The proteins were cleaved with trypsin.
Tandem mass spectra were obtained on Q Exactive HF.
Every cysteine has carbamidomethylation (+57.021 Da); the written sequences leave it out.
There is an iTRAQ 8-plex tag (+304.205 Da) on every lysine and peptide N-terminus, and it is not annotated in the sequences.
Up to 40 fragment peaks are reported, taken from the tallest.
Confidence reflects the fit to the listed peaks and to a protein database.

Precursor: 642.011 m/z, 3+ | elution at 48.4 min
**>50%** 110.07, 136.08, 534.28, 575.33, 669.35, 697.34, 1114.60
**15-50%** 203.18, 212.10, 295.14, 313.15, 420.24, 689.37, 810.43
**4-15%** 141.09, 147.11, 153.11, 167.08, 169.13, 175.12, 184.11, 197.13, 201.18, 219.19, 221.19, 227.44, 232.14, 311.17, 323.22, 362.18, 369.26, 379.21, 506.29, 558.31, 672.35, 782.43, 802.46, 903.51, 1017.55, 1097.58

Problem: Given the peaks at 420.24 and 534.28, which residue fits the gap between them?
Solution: A difference of 114.04 is observed; it matches asparagine (N), residue mass 114.04.

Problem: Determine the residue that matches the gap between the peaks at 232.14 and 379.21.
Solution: The distance between the peaks is 147.07, which fits the residue mass of phenylalanine (F), 147.07.

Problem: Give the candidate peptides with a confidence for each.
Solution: DNYIPNTLNPVFGR - 99%

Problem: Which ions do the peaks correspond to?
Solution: 136.08 (imm Y) | 169.13 (int(PV-CO)) | 175.12 (y1) | 184.11 (int(PN-CO)) | 197.13 (int(PV)) | 212.10 (int(PN)) | 232.14 (y2) | 295.14 (int(PNT-H2O)) | 311.17 (int(NPV)) | 313.15 (int(PNT)) | 362.18 (y3-NH3) | 379.21 (y3) | 420.24 (b1) | 506.29 (a2) | 534.28 (b2) | 558.31 (y5-NH3) | 575.33 (y5) | 669.35 (a3) | 672.35 (y6-NH3) | 689.37 (y6) | 697.34 (b3) | 782.43 (a4) | 802.46 (y7) | 810.43 (b4) | 903.51 (y8) | 1017.55 (y9) | 1097.58 (y10-NH3) | 1114.60 (y10)

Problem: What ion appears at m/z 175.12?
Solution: You are looking at y1 at m/z 175.12, which corresponds to the last residue (R), charge 1+.